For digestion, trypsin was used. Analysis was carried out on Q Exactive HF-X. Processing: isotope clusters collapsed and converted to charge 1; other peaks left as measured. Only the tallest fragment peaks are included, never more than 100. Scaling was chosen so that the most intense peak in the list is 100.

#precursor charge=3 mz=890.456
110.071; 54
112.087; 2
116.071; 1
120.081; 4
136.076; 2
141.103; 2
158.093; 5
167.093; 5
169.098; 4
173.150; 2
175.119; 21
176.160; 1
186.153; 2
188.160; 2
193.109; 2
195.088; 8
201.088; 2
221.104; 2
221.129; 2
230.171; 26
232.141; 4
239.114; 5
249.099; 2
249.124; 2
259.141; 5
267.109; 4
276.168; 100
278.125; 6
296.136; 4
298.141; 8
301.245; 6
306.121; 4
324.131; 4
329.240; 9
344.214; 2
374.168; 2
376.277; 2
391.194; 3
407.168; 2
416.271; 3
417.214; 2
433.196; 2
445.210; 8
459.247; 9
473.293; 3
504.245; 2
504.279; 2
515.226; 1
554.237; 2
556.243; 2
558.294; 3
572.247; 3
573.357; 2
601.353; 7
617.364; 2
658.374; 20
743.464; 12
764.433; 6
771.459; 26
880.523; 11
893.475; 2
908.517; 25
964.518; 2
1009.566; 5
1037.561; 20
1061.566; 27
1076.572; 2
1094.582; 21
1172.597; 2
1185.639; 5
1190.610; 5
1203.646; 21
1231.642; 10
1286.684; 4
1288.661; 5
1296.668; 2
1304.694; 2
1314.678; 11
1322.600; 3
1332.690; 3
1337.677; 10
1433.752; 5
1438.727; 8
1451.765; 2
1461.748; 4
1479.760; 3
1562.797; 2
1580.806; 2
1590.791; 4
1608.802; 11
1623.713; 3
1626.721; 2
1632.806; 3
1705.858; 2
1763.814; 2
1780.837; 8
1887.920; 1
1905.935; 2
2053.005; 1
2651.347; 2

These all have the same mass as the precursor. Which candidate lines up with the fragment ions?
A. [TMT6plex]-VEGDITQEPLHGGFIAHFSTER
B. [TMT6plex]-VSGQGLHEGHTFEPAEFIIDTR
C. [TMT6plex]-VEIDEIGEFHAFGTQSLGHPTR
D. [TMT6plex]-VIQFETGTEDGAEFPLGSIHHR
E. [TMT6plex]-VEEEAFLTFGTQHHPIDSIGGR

B; [TMT6plex]-VSGQGLHEGHTFEPAEFIIDTR. Tally of matched b and y ions: 3 for A, 29 for B, 3 for C, 2 for D and 3 for E.

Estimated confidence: 0.99
Annotation: immonium H 110.071 | immonium R-NH3 112.087 | immonium F 120.081 | internal-PA-CO 141.103 | y1-NH3 158.093 | internal-GH-CO 167.093 | internal-PA 169.098 | y1 175.119 | internal-GH 195.088 | internal-AE 201.088 | internal-HT-H2O 221.104 | internal-TF-CO 221.129 | cleaved tag 230.171 | internal-HT 239.114 | internal-HE-H2O 249.099 | internal-TF 249.124 | y2-NH3 259.141 | internal-HE 267.109 | y2 276.168 | internal-GHT-H2O 278.125 | internal-GHT 296.136 | internal-EPA 298.141 | a1 301.245 | internal-HEG-H2O 306.121 | internal-HEG 324.131 | b1 329.240 | y3-NH3 374.168 | y3 391.194 | b2 416.271 | internal-FEPA 445.210 | b3 473.293 | y4 504.279 | internal-HTFE 515.226 | internal-PAEFI 558.294 | a4 573.357 | b4 601.353 | y5 617.364 | b5 658.374 | a6 743.464 | y6 764.433 | b6 771.459 | a7 880.523 | y7 893.475 | b7 908.517 | y8 964.518 | a8 1009.566 | b8 1037.561 | y9 1061.566 | b9-H2O 1076.572 | b9 1094.582 | y10-H2O 1172.597 | y10 1190.610 | a10 1203.646 | b10 1231.642 | a11 1304.694 | b11-H2O 1314.678 | b11 1332.690 | y11 1337.677 | y12 1438.727 | a12 1451.765 | b12-H2O 1461.748 | b12 1479.760 | a13 1580.806 | b13-H2O 1590.791 | b13 1608.802 | y14 1632.806 | b14 1705.858 | b16-H2O 1887.920 | b16 1905.935 | b17 2053.005